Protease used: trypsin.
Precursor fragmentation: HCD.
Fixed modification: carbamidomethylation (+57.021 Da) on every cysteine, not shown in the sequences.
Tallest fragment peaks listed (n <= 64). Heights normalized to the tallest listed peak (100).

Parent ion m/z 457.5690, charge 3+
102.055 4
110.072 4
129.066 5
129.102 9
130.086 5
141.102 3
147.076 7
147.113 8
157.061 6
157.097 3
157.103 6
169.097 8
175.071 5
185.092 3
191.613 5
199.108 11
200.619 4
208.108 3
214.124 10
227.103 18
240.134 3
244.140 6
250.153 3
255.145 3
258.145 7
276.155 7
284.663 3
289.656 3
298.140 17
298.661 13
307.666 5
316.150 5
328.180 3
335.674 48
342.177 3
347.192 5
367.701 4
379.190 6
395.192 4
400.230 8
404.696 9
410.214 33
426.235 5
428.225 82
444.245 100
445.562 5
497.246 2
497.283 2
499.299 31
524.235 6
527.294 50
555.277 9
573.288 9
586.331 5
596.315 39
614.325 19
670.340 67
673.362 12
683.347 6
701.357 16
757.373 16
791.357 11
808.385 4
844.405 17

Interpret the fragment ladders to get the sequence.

The precursor sits at m/z 457.5690 with charge 3+, so the neutral mass is 1369.685 Da.

y ions, from the C-terminus, starting at water plus a proton (19.018):
y1 147.113: +128.095 = K
y2 276.155: +129.042 = E
y3 347.192: +71.037 = A
y4 444.245: +97.053 = P
y5 573.288: +129.043 = E
y6 670.340: +97.052 = P
y7 757.373: +87.033 = S
y8 844.405: +87.032 = S
Delta mass, final y ion to intact peptide (MH+): 526.29 = a gap that this step does not resolve

Stepping through the b ions from the N-terminus, beginning from a proton (1.007):
b2 244.140: +243.133 = a gap consistent with D + K, or R + S
b4 428.225: +184.085 = a gap consistent with P + S
b5 527.294: +99.069 = V
b6 614.325: +87.031 = S
b7 701.357: +87.032 = S

Combined: [243.133][184.085]VSSPEPAEK. These steps give only the mass of each gap.

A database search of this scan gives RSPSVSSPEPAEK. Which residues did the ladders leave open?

RS accounts for the 243.133 gap (calc. 243.133).
PS accounts for the 184.085 gap (calc. 184.085).
Peptide mass: 1369.684 Da (calculated).

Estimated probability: 99%
Peak labels:
102.055	imm(E)
129.102	y1-H2O+
130.086	y1-NH3+
141.102	internal PA-CO
147.076	internal SS-CO
147.113	y1+
157.061	internal SS-H2O
157.097	internal SP-CO
169.097	internal PA
175.071	internal SS
185.092	internal SP
199.108	internal PE-CO
227.103	internal PE
244.140	b2+
255.145	b5-H2O++
258.145	y2-H2O+
276.155	y2+
298.140	internal EPA
298.661	b6-H2O++
307.666	b6++
335.674	y6++
342.177	b7-H2O++
347.192	y3+
379.190	y7++
395.192	internal PEPA
400.230	a4+
410.214	b4-H2O+
426.235	y4-H2O+
428.225	b4+
444.245	y4+
499.299	a5+
524.235	internal PEPAE
527.294	b5+
555.277	y5-H2O+
573.288	y5+
586.331	a6+
596.315	b6-H2O+
614.325	b6+
670.340	y6+
673.362	a7+
683.347	b7-H2O+
701.357	b7+
757.373	y7+
844.405	y8+